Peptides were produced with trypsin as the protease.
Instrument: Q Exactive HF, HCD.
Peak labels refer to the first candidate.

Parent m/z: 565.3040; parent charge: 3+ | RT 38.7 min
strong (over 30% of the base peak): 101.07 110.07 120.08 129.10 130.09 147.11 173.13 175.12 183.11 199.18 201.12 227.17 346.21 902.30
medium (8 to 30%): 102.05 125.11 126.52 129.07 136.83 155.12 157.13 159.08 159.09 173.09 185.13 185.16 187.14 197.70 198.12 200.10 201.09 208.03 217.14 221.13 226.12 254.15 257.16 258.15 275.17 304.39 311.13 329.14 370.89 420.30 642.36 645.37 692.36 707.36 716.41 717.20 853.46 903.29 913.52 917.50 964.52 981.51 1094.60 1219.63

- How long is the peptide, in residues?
  The peptide has 15 residues.

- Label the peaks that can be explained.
  173.13: a2, 129.10: y1-H2O, 147.11: y1, 101.07: immonium Q, 346.21: y3, 183.11: b2-H2O, 201.12: b2, 130.09: y1-NH3, 110.07: immonium H, 853.46: y7, 159.09: immonium W, 258.15: y2-NH3, 716.41: y6, 102.05: immonium E, 329.14: int. AEQ, 275.17: y2, 1094.60: y9, 311.13: int. AEQ-H2O, 981.51: y8, 254.15: b3-H2O, 645.37: y5, 257.16: y2-H2O

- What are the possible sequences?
  LSAEQALQHAWIAQK [0.99]